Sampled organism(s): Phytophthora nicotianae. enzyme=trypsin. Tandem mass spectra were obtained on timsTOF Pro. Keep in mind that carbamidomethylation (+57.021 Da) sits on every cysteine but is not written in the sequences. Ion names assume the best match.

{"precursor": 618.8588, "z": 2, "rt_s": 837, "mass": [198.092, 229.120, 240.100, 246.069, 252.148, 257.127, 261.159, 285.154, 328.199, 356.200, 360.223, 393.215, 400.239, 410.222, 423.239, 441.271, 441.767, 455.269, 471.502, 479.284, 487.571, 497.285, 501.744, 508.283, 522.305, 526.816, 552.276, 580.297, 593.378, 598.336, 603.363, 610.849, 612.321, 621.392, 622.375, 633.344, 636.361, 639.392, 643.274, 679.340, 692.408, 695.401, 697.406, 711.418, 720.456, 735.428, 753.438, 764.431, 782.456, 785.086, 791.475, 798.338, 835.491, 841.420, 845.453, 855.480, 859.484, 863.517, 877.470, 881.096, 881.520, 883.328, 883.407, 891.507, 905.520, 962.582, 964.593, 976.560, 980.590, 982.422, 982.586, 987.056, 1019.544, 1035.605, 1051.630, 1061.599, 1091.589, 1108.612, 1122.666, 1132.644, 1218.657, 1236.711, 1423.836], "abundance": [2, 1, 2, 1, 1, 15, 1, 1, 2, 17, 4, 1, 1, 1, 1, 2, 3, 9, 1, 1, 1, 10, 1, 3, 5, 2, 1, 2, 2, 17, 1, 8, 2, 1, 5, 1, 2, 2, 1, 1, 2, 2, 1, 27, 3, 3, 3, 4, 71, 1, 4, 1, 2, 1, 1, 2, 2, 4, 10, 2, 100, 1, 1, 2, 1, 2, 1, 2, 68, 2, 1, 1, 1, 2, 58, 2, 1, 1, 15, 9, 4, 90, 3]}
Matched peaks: 240.100 is b3-NH3; 257.127 is b3; 261.159 is y2; 360.223 is y3; 423.239 is int. ALTH; 441.271 is y8 2+; 455.269 is b5; 497.285 is y4; 508.283 is b6-H2O; 598.336 is y5; 639.392 is b7; 711.418 is y6; 764.431 is y7-H2O; 782.456 is y7; 859.484 is b9-H2O; 863.517 is y8-H2O; 881.520 is y8; 962.582 is y9-H2O; 976.560 is b10; 980.590 is y9; 1051.630 is y10; 1122.666 is y11; 1236.711 is prec
First choice: NAAVVALTHVNK
Posterior probability: 99%
Modified residues: none | Monoisotopic mass: 1235.6986 Da | Cleavages seen: 10 of 11 | Measured neutral mass: 1235.703 Da